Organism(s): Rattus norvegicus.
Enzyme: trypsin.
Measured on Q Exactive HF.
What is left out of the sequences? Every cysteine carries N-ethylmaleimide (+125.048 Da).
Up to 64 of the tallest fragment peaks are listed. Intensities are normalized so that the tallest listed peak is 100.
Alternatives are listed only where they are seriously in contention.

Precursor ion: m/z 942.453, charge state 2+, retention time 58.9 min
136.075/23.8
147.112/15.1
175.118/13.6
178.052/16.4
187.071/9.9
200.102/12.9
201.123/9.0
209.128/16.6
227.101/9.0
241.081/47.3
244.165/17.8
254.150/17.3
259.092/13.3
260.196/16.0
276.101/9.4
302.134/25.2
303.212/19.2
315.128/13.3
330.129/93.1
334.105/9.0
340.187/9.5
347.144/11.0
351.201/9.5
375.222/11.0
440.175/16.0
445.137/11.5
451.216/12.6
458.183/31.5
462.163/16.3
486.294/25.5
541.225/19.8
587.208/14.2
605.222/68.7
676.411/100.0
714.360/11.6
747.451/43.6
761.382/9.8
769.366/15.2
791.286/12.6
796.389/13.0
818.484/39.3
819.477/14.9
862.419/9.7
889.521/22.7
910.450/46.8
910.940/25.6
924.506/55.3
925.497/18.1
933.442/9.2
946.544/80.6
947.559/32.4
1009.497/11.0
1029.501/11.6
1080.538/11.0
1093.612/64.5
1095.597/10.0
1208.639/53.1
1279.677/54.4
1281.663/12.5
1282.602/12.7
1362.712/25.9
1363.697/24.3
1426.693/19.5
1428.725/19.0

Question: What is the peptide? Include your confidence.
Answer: [Acetyl]-TDAQM[Oxidation]ADFGAAAPYLRK
Confidence: 0.99

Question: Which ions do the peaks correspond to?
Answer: 147.11 y1 +K, 303.21 y2 +R, 676.41 y5 +PYL, 747.45 y6 +A, 818.48 y7 +A, 889.52 y8 +A, 946.54 y9 +G, 1093.61 y10 +F, 1208.64 y11 +D, 1279.68 y12 +A, 259.09 b2 +[Acetyl]-TD, 330.13 b3 +A, 458.18 b4 +Q, 605.22 b5 +M[Oxidation], 791.29 b7 +AD, 1362.71 y13-CH4SO, 769.37 y14-NH3^2+, 241.08 b2-H2O, 440.18 b4-H2O, 541.23 b5-CH4SO, 587.21 b5-H2O, 302.13 a3, 910.45 parent-CH4SO^2+, 933.44 parent-H2O^2+, 187.07 int. DA, 200.10 int. AQ, 276.10 int. QM[Oxidation], 315.13 int. DAQ, 334.11 int. M[Oxidation]AD, 462.16 int. DAQM[Oxidation], 136.08 Y immonium

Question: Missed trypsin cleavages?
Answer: 1 altogether: after R16.

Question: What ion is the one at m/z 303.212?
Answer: The ion observed at m/z 303.212 is y2. It represents the last 2 residues (RK), charge 1+.

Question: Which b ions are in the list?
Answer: b2, b3, b4, b5 and b7.

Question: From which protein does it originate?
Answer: Myosin-6 (rCG_23609, A6KGX9), residues 2 to 18 (shared; other genes: 1).